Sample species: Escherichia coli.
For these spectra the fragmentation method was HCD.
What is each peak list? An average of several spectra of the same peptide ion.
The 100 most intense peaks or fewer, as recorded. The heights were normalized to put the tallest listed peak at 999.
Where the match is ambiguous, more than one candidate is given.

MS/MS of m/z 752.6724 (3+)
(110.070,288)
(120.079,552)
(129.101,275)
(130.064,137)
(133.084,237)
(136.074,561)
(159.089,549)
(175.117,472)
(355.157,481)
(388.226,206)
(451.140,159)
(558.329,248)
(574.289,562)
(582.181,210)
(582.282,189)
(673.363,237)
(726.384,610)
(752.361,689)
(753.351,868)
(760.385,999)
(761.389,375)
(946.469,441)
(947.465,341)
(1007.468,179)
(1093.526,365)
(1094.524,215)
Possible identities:
  N[+0.9840]DYGMPEQVQFWSVADNVR: 99%
Modified residues: deamidation on N1 | Calculated mass: 2254.9953 Da | Intensity explained: 66%
Peak assignments: 175.117 [y1], 388.226 [y3], 574.289 [y5], 673.363 [y6], 760.385 [y7], 946.469 [y8], 1093.526 [y9], 451.140 [b4], 582.181 [b5], 355.157 [internal PEQ], 582.282 [internal PEQVQ], 120.079 [imm(F)], 136.074 [imm(Y)], 159.089 [imm(W)], 761.389 [y7 isotope], 947.465 [y8 isotope], 1094.524 [y9 isotope]